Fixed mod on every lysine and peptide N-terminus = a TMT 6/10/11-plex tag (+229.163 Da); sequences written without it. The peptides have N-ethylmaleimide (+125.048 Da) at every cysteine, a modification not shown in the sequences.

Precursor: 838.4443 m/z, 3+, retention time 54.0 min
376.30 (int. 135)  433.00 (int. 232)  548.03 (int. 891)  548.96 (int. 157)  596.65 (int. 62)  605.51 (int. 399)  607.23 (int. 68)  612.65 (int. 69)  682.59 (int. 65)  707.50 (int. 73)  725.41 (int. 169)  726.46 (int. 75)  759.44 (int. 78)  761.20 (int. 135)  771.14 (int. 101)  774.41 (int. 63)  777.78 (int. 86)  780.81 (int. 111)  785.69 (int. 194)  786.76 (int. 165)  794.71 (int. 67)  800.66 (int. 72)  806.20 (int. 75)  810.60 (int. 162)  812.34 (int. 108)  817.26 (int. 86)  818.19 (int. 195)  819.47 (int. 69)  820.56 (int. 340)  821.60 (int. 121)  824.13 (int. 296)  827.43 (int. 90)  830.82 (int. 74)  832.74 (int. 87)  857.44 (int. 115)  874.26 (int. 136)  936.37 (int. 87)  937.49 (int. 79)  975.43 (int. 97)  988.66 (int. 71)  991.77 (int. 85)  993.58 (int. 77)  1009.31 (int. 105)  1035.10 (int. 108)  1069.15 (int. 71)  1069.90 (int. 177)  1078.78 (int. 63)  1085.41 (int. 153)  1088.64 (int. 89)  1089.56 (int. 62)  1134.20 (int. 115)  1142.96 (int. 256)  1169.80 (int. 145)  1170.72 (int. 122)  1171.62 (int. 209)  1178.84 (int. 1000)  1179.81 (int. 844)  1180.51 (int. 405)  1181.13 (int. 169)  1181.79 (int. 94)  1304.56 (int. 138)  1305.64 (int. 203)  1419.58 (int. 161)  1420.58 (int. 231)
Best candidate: DTSCLTLTDDTEMKK (secure)
Mass error: +4.0 ppm | Explained intensity: 31% | Cleavages seen: 9 of 14 | From protein: Zinc finger CCCH domain-containing protein 11A (Zc3h11a, Q6NZF1) | Position in protein: 404-418 | Residues whose order the peaks leave open: T2-L5, T8-D9, M13-K14
Fragment assignments:
376.30 (int. 135) [y1]  433.00 (int. 232) [y3²⁺]  548.03 (int. 891) [y5²⁺]  548.96 (int. 157) [unassigned]  596.65 (int. 62) [unassigned]  605.51 (int. 399) [y6²⁺]  607.23 (int. 68) [unassigned]  612.65 (int. 69) [unassigned]  682.59 (int. 65) [unassigned]  707.50 (int. 73) [unassigned]  725.41 (int. 169) [unassigned]  726.46 (int. 75) [unassigned]  759.44 (int. 78) [unassigned]  761.20 (int. 135) [unassigned]  771.14 (int. 101) [unassigned]  774.41 (int. 63) [unassigned]  777.78 (int. 86) [unassigned]  780.81 (int. 111) [unassigned]  785.69 (int. 194) [unassigned]  786.76 (int. 165) [unassigned]  794.71 (int. 67) [unassigned]  800.66 (int. 72) [unassigned]  806.20 (int. 75) [unassigned]  810.60 (int. 162) [unassigned]  812.34 (int. 108) [unassigned]  817.26 (int. 86) [unassigned]  818.19 (int. 195) [unassigned]  819.47 (int. 69) [unassigned]  820.56 (int. 340) [y10²⁺]  821.60 (int. 121) [unassigned]  824.13 (int. 296) [unassigned]  827.43 (int. 90) [unassigned]  830.82 (int. 74) [unassigned]  832.74 (int. 87) [prec-H2O³⁺]  857.44 (int. 115) [unassigned]  874.26 (int. 136) [b5]  936.37 (int. 87) [unassigned]  937.49 (int. 79) [unassigned]  975.43 (int. 97) [b6]  988.66 (int. 71) [unassigned]  991.77 (int. 85) [unassigned]  993.58 (int. 77) [y4]  1009.31 (int. 105) [unassigned]  1035.10 (int. 108) [unassigned]  1069.15 (int. 71) [unassigned]  1069.90 (int. 177) [b14²⁺]  1078.78 (int. 63) [unassigned]  1085.41 (int. 153) [y14²⁺]  1088.64 (int. 89) [b7]  1089.56 (int. 62) [b7+i]  1134.20 (int. 115) [unassigned]  1142.96 (int. 256) [unassigned]  1169.80 (int. 145) [unassigned]  1170.72 (int. 122) [unassigned]  1171.62 (int. 209) [b8-H2O]  1178.84 (int. 1000) [unassigned]  1179.81 (int. 844) [unassigned]  1180.51 (int. 405) [unassigned]  1181.13 (int. 169) [unassigned]  1181.79 (int. 94) [unassigned]  1304.56 (int. 138) [b9]  1305.64 (int. 203) [unassigned]  1419.58 (int. 161) [b10]  1420.58 (int. 231) [unassigned]

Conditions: In terms of species, the sample is from Mus musculus. The peptides come from proteins digested with trypsin. Mass spectrometer: LTQ Orbitrap Velos. Fragmentation method: CID. Expect fragment mass errors of up to 0.5 m/z.